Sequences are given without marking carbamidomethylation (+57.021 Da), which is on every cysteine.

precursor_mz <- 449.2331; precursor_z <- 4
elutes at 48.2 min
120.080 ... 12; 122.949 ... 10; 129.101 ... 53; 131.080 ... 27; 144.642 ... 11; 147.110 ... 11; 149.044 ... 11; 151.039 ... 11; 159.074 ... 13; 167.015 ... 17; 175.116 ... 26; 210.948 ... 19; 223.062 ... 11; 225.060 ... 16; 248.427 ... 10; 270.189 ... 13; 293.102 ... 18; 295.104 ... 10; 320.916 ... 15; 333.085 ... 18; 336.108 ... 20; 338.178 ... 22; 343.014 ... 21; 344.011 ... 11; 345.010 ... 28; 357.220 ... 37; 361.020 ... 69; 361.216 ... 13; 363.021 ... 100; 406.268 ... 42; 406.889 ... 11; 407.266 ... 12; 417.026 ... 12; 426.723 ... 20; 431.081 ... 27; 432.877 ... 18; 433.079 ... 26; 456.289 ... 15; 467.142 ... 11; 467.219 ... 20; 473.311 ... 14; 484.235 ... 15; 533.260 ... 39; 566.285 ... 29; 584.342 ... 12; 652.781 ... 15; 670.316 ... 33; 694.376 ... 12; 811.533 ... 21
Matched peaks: 175.116 y1, 270.189 b2, 338.178 y2, 357.220 b3, 426.723 y7++, 456.289 b4, 467.219 y3, 484.235 y8++, 566.285 y4, 584.342 b5, 694.376 y5
Putative IDs:
1) RISVQNEDGTKVEYR [near certain, 99%]
Calculated monoisotopic mass: 1792.9068 Da
Precursor mass error: -1.9 ppm
Bonds covered: 11 of 14
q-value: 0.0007

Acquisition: Sample conditions: organism: Nicotiana benthamiana. Peptides were produced with trypsin as the protease. The fragmentation method was HCD, and the measurements were made on Orbitrap Exploris 480.